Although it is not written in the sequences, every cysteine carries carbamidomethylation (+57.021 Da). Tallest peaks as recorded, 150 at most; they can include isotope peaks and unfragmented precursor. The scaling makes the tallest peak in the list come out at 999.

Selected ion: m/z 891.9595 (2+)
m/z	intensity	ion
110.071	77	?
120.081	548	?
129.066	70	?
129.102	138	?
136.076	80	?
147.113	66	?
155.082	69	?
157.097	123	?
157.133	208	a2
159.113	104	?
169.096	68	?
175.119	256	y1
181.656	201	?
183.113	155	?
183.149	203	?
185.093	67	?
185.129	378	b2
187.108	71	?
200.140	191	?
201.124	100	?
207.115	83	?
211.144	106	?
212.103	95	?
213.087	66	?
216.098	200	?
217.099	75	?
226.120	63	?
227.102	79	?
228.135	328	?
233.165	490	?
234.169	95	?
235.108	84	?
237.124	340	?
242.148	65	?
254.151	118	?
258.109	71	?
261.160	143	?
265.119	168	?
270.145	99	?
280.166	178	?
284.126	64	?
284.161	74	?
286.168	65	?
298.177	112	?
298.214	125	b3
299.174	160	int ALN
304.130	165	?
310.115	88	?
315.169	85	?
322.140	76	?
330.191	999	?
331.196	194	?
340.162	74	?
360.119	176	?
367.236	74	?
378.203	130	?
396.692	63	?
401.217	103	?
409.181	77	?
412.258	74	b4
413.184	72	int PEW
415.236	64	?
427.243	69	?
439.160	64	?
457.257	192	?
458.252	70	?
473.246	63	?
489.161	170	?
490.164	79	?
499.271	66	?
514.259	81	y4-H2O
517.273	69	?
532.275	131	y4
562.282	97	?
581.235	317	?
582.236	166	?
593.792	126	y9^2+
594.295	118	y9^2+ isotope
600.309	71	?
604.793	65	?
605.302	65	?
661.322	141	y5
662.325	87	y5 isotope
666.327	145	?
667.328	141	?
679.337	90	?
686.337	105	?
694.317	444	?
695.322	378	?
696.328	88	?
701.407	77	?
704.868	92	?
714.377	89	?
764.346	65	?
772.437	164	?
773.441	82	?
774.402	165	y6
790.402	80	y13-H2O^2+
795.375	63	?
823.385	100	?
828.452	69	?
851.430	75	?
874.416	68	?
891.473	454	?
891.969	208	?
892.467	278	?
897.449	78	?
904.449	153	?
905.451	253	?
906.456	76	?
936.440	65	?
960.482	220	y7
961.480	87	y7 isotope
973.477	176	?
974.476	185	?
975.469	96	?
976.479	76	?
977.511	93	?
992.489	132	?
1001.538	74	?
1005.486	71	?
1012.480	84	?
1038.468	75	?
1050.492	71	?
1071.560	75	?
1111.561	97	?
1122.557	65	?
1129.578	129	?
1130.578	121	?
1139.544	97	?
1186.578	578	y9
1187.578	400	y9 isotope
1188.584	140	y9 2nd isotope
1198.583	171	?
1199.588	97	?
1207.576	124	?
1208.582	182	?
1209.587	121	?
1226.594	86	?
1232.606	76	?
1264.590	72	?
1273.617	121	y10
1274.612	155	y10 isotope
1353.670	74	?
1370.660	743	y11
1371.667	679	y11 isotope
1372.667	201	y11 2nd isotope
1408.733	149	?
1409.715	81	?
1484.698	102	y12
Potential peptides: {"IALNPSPEWIEELDR via the M+1 peak": "fairly high"}
Chemical formula: C80H124N20O26 | Explained intensity: 26% | Residues whose order the peaks leave open: I1-A2, P7-E8, E12-D14

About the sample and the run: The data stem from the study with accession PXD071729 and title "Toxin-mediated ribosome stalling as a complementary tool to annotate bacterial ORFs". Organism: Mycobacterium tuberculosis H37Rv. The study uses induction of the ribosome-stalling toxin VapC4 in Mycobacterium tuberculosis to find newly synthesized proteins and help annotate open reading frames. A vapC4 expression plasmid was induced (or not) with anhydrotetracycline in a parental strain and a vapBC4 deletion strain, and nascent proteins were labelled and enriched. Proteolysis was carried out with trypsin. Data were collected on Orbitrap Eclipse.